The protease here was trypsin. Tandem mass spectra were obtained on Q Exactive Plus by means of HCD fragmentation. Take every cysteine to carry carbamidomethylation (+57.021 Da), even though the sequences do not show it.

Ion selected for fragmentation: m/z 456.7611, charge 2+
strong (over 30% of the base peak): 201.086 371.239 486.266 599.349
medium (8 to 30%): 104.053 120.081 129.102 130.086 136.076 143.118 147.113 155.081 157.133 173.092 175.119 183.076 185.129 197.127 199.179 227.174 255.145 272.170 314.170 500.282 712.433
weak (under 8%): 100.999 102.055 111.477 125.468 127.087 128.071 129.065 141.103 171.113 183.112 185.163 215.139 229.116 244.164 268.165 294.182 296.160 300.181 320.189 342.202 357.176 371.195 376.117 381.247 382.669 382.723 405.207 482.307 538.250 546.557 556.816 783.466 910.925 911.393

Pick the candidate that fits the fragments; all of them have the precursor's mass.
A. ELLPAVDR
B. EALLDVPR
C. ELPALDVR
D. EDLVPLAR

B
How many b and y ions match? 2 for A, 10 for B, 2 for C and 2 for D.

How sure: 0.99
Annotation:
  175.119 y1
  272.170 y2
  371.239 y3
  486.266 y4
  599.349 y5
  300.181 y5++
  712.433 y6
  783.466 y7
  201.086 b2
  314.170 b3
  255.145 y2-NH3
  183.076 b2-H2O
  296.160 b3-H2O
  102.055 a1
  173.092 a2
  157.133 int. AL-CO
  185.129 int. AL
  197.127 int. VP
  199.179 int. LL-CO
  227.174 int. LL
  229.116 int. LD
  342.202 int. LLD